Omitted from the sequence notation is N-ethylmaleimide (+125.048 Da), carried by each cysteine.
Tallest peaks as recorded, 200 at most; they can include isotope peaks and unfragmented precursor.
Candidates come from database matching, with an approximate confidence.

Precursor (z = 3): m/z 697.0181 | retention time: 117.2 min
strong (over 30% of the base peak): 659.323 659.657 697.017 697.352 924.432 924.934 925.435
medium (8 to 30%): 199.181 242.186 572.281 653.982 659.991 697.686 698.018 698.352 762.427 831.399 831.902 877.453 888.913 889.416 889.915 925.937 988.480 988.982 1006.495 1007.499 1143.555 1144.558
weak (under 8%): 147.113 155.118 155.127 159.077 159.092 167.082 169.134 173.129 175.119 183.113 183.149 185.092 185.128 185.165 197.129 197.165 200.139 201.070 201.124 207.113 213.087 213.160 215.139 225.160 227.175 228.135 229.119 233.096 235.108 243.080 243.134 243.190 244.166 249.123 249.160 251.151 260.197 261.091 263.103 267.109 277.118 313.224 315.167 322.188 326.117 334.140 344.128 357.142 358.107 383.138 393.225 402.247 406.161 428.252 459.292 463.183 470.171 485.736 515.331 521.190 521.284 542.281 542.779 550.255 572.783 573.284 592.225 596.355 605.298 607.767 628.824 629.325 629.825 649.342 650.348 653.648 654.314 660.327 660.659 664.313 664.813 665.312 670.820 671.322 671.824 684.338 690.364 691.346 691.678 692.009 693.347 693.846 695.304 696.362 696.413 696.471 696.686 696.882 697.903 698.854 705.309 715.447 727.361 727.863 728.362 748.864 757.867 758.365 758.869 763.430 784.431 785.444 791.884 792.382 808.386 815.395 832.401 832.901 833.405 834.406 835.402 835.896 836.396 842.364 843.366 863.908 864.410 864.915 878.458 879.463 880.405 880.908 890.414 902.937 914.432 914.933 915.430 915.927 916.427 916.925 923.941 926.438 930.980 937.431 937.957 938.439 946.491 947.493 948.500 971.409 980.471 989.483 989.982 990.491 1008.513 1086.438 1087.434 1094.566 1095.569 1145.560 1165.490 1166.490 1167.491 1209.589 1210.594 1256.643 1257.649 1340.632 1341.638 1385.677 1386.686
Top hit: IKADFEQ[Deamidated]LHEDLQQAFR (confidence 99%)
Modified residues: deamidation on Q7
Chemical formula: C93H141N25O30
Calculated monoisotopic mass: 2088.0276 Da
Precursor error: +2.3 ppm
Share of listed intensity explained: 74%
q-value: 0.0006
Protein: V-type proton ATPase catalytic subunit A isoform 2 (Vha68-2, Q27331)
Residues: 594-610
Observed mass: 2088.032 Da
Fragment ions: 175.12 y1, 322.19 y2, 393.23 y3, 521.28 y4, 649.34 y5, 762.43 y6, 877.45 y7, 1006.50 y8, 1143.56 y9, 572.28 y9 2+, 1256.64 y10, 628.82 y10 2+, 1385.68 y11, 693.35 y11 2+, 757.87 y12 2+, 831.40 y13 2+, 888.91 y14 2+, 924.43 y15 2+, 988.48 y16 2+, 659.32 y16 3+, 242.19 b2, 313.22 b3, 428.25 b4, 946.49 b8, 542.28 b9 2+, 664.31 b11 2+, 684.34 y11-H2O 2+, 748.86 y12-H2O 2+, 880.41 y14-NH3 2+, 915.43 y15-H2O 2+, 225.16 b2-NH3, 815.40 b7-H2O, 691.35 parent-NH3 3+, 697.02 parent 3+, 200.14 internal-KA, 201.12 internal-DL-CO, 215.14 internal-Q[Deamidated]L-CO, 229.12 internal-DL, 235.11 internal-DF-CO, 243.13 internal-Q[Deamidated]L, 249.12 internal-FE-CO, 251.15 internal-LH, 263.10 internal-DF, 267.11 internal-HE, 277.12 internal-FE, 315.17 internal-KAD, 334.14 internal-ADF, 406.16 internal-FEQ[Deamidated], 463.18 internal-ADFE, 521.19 internal-DFEQ[Deamidated], 243.19 b2 isotope, 542.78 b9 2+ isotope, 572.78 y9 2+ isotope, 573.28 y9 2+ 2nd isotope, 629.33 y10 2+ isotope, 629.83 y10 2+ 2nd isotope, 650.35 y5 isotope, 659.66 y16 3+ isotope, 659.99 y16 3+ 2nd isotope, 660.33 y16 3+ 3rd isotope, 664.81 b11 2+ isotope, 665.31 b11 2+ 2nd isotope, 691.68 parent-NH3 3+ isotope, 692.01 parent-NH3 3+ 2nd isotope, 693.85 y11 2+ isotope, 697.35 parent 3+ isotope, 697.69 parent 3+ 2nd isotope, 698.02 parent 3+ 3rd isotope, 758.37 y12 2+ isotope, 758.87 y12 2+ 2nd isotope, 763.43 y6 isotope, 831.90 y13 2+ isotope, 832.40 y13 2+ 2nd isotope, 832.90 y13 2+ 3rd isotope, 878.46 y7 isotope, 879.46 y7 2nd isotope, 880.91 y14-NH3 2+ isotope, 889.42 y14 2+ isotope, 889.92 y14 2+ 2nd isotope, 890.41 y14 2+ 3rd isotope, 915.93 y15-H2O 2+ isotope, 916.43 y15-H2O 2+ 2nd isotope, 916.93 y15-H2O 2+ 3rd isotope, 924.93 y15 2+ isotope, 925.44 y15 2+ 2nd isotope, 925.94 y15 2+ 3rd isotope, 988.98 y16 2+ isotope, 989.48 y16 2+ 2nd isotope, 989.98 y16 2+ 3rd isotope, 1007.50 y8 isotope, 1144.56 y9 isotope, 1145.56 y9 2nd isotope, 1257.65 y10 isotope, 1386.69 y11 isotope

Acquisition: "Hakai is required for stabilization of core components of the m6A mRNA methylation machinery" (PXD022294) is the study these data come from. Source organism: Drosophila melanogaster. The sample: strain: S2R+; material: cells; silac mix: Hakai knockdown (heavy) vs lacZ control knockdown (light), forward. Protease: trypsin. Measured on Q Exactive Plus (HCD).